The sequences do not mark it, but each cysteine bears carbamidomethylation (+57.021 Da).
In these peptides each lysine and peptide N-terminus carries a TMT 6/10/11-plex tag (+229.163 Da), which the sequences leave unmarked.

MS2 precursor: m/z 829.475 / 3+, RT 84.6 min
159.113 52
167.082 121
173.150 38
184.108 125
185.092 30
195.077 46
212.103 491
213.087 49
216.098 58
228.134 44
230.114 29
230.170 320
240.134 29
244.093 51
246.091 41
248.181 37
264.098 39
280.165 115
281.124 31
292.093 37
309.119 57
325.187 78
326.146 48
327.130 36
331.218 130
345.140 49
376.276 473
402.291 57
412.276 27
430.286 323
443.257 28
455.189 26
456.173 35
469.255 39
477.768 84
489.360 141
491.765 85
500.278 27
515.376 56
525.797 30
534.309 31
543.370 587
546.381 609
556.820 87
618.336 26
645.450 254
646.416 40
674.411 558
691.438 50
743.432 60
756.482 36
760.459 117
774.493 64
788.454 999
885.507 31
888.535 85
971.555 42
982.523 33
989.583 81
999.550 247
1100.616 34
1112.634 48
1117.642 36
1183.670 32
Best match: TVLMNPNIASVQTNEVGLK
P(correct): 99%
Modifications: only the fixed ones; Calculated mass: 2485.3980 Da; Matched intensity: 83%; Bonds covered: 17 of 18; Species: Mus musculus; Precursor neutral mass: 2485.403 Da
Ion assignments: b5 (788.454), y3 (546.381), b3 (543.370), b4 (674.411), internal NP (212.103), y1 (376.276), b2 (430.286), tag ion (230.170), y4 (645.450), b7 (999.550), y2 (489.360), b1 (331.218), internal NP-CO (184.108), a5 (760.459), y6 (888.535), y7 (989.583), internal PNI (325.187), y5 (774.493), internal TN (216.098), a2 (402.291), a3 (515.376), internal NE (244.093), internal TNE (345.140), internal NPN (326.146), b8 (1112.634), internal NI (228.134), a7 (971.555), internal MN (246.091), a4 (646.416), y8 (1117.642), internal TNE-H2O (327.130), y5-H2O (756.482), y8-NH3 (1100.616), b7-NH3 (982.523), b9 (1183.670), b6 (885.507), internal QT (230.114), b2-H2O (412.276)

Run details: Source organism: Mus musculus. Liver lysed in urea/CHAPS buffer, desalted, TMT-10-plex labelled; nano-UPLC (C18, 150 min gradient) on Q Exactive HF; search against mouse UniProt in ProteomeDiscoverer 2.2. Experimental condition: material: liver. The protein sample was treated with trypsin for digestion. The measurements were made on Q Exactive HF.